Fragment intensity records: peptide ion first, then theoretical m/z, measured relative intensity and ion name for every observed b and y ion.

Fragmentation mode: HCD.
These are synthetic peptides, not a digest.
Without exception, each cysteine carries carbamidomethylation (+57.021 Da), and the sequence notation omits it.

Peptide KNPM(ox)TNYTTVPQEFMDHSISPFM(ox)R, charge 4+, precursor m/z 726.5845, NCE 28
<pre>
(175.1190 21) y1
(243.1452 15) b2
(351.6656 15) b6(2+)
(433.1973 56) b7(2+)
(483.7211 38) b8(2+)
(487.2333 10) b4
(495.7449 9) y8(2+)
(534.2449 22) b9(2+)
(553.2584 14) y9(2+)
(566.2755 64) y4
(579.9290 353) y14(3+)
(618.7786 6) y10(2+)
(653.3076 57) y5
(680.3169 8) y17(3+)
(692.3129 21) y11(2+)
(702.3239 49) b6
(713.3154 10) b18(3+)
(756.8341 46) y12(2+)
(766.3916 22) y6
(820.8634 32) y13(2+)
(853.4236 38) y7
(861.3945 16) b22(3+)
(865.3873 47) b7
(869.3898 999) y14(2+)
(918.9240 47) y15(2+)
(957.4241 10) b16(2+)
(966.4349 27) b8
(969.4479 72) y16(2+)
(990.4825 24) y8
(1019.9717 37) y17(2+)
(1067.4827 77) b9
(1069.4695 12) b18(2+)
(1105.5095 13) y9
(1166.5510 71) b10
(1512.6610 7) y12
</pre>

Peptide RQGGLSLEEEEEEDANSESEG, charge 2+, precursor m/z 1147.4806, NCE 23
<pre>
(205.0819 232) y2
(285.1670 436) b2
(292.1139 425) y3
(421.1565 445) y4
(508.1885 520) y5
(512.2939 841) b5
(599.3260 481) b6
(622.2314 351) y6
(693.2686 330) y7
(712.4100 685) b7
(808.2955 272) y8
(841.4526 968) b8
(937.4059 548) b17(2+)
(970.4952 935) b9
(1001.9272 660) b18(2+)
(1045.4432 535) b19(2+)
(1099.5378 999) b10
(1109.9646 294) b20(2+)
(1195.4233 227) y11
(1228.5804 839) b11
(1357.6230 455) b12
(1486.6656 636) b13
(1601.6925 628) b14
(1672.7296 959) b15
(1786.7726 469) b16
</pre>

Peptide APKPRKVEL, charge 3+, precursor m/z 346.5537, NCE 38
<pre>
(132.1019 202) y1
(169.0972 30) b2
(261.1445 7) y2
(371.2345 50) y6(2+)
(435.2820 40) y7(2+)
(488.3079 43) y4
(644.4090 41) y5
(741.4617 999) y6
(869.5567 113) y7
</pre>

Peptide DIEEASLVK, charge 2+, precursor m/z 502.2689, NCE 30
<pre>
(147.1128 97) y1
(229.1183 273) b2
(246.1812 96) y2
(358.1609 46) b3
(359.2653 64) y3
(444.7555 6) y8(2+)
(446.2973 112) y4
(487.2035 14) b4
(517.3344 170) y5
(646.3770 265) y6
(775.4196 999) y7
</pre>

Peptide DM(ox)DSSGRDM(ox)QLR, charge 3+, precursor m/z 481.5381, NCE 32
<pre>
(175.1190 92) y1
(263.0696 143) b2
(288.2030 25) y2
(378.0966 36) b3
(416.2616 31) y3
(417.7162 7) y6(2+)
(446.2269 136) y7(2+)
(489.7429 289) y8(2+)
(533.2589 633) y9(2+)
(563.2970 45) y4
(590.7724 999) y10(2+)
(664.2901 13) y11(2+)
(678.3239 19) y5
</pre>

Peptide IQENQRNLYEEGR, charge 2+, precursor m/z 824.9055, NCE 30
<pre>
(175.1190 319) y1
(232.1404 999) y2
(242.1499 349) b2
(361.1830 438) y3
(490.2256 159) y4
(639.8129 576) y10(2+)
(653.2889 220) y5
(766.3730 137) y6
(768.3635 132) y12(2+)
(769.3951 177) b6
(880.4159 165) y7
(1288.6281 503) b10
(1417.6707 507) b11
(1474.6921 142) b12
</pre>

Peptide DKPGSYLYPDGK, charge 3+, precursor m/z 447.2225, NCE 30
<pre>
(147.1128 254) y1
(204.1343 450) y2
(208.6106 132) y4(2+)
(319.1612 213) y3
(398.2034 178) b4
(416.2140 999) y4
(485.2354 91) b5
(579.2773 486) y5
(648.2988 340) b6
(761.3828 276) b7
</pre>

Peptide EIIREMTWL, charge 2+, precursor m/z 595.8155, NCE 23
<pre>
(132.1019 269) y1
(243.1339 113) b2
(318.1812 441) y2
(419.2289 113) y3
(437.2286 38) b7(2+)
(530.2682 130) b8(2+)
(772.4022 243) b6
(835.4131 83) y6
(873.4499 999) b7
(948.4971 246) y7
(1059.5292 516) b8
</pre>

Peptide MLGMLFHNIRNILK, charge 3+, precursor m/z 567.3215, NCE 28
<pre>
(147.1128 47) y1
(245.1318 102) b2
(260.1969 30) y2
(302.1533 51) b3
(504.3091 32) y8(2+)
(577.8433 74) y9(2+)
(634.3853 117) y10(2+)
(699.9056 57) y11(2+)
(728.4163 999) y12(2+)
(784.9583 300) y13(2+)
(870.5519 14) y7
</pre>